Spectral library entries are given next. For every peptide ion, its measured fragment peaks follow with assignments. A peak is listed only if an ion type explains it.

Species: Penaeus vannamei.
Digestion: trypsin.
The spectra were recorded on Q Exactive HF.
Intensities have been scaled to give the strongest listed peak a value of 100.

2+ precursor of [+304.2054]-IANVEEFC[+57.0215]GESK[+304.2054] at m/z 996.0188
133.0428[13] "Imm-C(cam)" / 390.2951[18] "a1" / 418.2908[100] "b1"
451.3118[66] "y1" / 489.3282[33] "b2" / 538.3456[21] "y2"
603.3698[44] "b3" / 702.4395[28] "b4" / 724.4061[13] "y4"
960.5280[24] "b6" / 1031.5040[13] "y6" / 1573.7366[14] "y11"
ID confidence: almost certain, 99%

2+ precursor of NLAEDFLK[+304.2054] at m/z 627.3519
200.1396[100] "a2" / 211.1075[10] "b2-NH3" / 228.1346[63] "b2"
299.1717[24] "b3" / 316.1142[10] "internal AED" / 451.3165[79] "y1"
564.4015[29] "y2" / 711.4714[16] "y3" / 826.4987[16] "y4"
955.5442[12] "y5" / 1026.5779[17] "y6"
ID confidence: almost certain, 99%